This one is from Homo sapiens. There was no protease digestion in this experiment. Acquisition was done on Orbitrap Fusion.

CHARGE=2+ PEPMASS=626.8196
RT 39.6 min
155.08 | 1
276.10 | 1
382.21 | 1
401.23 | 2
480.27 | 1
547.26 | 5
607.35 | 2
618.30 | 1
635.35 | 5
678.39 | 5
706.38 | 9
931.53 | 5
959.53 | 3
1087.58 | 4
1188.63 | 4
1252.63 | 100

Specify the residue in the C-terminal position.
M = methionine.

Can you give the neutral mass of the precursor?
The expression (m/z − 1.00728) × 2 evaluates to 1251.625 Da.

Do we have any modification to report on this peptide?
Yes. Modification(s): oxidation on M11.

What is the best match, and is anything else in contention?
RMLPHAPGVQM[Oxidation] (high)

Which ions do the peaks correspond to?
1252.63 parent, 706.38 b6, 931.53 a9, 635.35 b5, 678.39 a6, 547.26 y5, 1087.58 b10, 959.53 b9, 401.23 b3, 607.35 a5, 276.10 y2-H2O, 480.27 b9^2+

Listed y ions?
y5.